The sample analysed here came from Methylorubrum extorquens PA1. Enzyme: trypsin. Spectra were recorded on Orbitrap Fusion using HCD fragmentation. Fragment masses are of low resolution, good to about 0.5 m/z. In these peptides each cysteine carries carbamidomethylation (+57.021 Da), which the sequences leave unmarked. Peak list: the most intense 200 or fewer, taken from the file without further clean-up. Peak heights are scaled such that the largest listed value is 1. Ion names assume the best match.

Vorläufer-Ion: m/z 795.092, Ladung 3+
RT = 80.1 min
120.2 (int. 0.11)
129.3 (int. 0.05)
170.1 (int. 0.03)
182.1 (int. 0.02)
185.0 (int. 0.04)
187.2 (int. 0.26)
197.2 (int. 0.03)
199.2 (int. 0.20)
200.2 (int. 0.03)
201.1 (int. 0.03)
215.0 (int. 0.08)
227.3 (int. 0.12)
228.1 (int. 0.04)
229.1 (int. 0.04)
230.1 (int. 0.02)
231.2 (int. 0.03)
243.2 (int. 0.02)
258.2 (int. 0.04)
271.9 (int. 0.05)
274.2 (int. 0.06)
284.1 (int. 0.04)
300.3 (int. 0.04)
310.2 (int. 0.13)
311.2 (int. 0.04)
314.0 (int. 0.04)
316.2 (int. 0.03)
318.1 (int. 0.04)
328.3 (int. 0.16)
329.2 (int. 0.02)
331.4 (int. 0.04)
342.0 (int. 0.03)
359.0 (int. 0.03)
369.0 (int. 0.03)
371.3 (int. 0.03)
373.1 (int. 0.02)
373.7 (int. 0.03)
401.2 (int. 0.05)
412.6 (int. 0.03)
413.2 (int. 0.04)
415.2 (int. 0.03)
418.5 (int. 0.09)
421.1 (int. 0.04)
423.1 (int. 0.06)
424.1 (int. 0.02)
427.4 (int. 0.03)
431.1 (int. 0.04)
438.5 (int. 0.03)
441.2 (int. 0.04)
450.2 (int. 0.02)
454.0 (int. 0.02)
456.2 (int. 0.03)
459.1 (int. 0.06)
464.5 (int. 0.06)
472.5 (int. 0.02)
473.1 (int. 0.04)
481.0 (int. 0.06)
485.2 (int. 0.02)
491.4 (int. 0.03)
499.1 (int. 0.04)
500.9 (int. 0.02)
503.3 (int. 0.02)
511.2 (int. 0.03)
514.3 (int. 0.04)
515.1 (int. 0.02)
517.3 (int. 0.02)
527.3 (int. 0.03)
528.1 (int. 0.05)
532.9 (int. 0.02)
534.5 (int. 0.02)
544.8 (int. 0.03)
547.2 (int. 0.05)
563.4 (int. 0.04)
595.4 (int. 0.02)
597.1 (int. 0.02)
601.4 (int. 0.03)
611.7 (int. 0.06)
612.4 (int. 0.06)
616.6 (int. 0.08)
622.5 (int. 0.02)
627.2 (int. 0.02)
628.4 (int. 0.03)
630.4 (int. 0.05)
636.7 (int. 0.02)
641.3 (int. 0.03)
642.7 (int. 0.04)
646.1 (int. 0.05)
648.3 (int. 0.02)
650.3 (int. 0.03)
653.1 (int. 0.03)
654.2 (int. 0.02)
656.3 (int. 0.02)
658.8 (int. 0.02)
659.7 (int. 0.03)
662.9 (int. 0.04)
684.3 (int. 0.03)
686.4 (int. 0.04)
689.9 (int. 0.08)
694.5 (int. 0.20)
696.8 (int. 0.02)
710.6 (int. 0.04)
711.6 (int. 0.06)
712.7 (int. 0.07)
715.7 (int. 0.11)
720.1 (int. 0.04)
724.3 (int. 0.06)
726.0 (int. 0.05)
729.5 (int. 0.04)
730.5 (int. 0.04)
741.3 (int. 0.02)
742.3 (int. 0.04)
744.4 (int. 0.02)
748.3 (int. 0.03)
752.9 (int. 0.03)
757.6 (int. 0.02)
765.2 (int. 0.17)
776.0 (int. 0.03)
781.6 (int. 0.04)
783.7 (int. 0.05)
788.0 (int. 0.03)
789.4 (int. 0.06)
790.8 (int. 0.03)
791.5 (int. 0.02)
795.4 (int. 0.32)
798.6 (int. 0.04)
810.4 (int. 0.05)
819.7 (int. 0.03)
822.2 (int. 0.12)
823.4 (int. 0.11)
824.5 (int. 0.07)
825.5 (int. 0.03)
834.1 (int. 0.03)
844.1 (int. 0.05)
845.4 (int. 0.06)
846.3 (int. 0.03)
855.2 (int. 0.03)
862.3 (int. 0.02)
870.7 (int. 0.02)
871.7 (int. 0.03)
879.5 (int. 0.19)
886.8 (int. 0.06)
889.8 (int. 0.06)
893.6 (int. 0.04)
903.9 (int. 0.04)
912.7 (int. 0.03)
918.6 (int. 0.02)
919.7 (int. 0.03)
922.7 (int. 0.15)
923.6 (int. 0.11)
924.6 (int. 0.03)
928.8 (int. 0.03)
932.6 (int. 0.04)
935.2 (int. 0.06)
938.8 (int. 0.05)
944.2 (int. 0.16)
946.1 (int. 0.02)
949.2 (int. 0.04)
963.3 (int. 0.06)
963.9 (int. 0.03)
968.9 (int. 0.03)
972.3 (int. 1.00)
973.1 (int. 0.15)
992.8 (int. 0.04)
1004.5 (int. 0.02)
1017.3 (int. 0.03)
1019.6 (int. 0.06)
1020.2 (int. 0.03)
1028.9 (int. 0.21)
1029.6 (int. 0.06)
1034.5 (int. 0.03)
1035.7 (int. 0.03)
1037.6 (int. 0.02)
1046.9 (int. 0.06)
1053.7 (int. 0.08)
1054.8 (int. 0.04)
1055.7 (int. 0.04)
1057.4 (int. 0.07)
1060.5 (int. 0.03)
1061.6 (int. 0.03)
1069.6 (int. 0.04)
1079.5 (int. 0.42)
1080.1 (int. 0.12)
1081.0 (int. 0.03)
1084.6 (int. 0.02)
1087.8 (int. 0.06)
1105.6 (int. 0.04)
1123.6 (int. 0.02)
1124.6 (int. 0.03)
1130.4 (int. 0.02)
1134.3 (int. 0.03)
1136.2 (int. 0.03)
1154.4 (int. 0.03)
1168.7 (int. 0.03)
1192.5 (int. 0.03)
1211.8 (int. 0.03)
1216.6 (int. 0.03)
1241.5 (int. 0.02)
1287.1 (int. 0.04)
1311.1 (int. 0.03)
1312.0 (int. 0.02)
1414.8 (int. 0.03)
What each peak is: 715.7 is y(13)^2 | 765.2 is y(14)^2 | 972.3 is y(18)^2 | 1028.9 is y(19)^2 | 1079.5 is y(20)^2 | 227.3 is b(2) | 328.3 is b(3) | 742.3 is b(7) | 310.2 is b(3)-18 | 199.2 is a(2) | 120.2 is F immonium
ID: LITIGEDLVNGAFEAPVESRPR
Estimated confidence: 0.90
Bonds covered: 6 of 21
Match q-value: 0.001
Protein match: Replicative DNA helicase (dnaB, A0A1S1NYT4)
Location: 128-149
Organism: Methylorubrum extorquens
Precursor neutral mass: 2382.254 Da
Order not fixed by the main ion series: G5-D7, N10-R22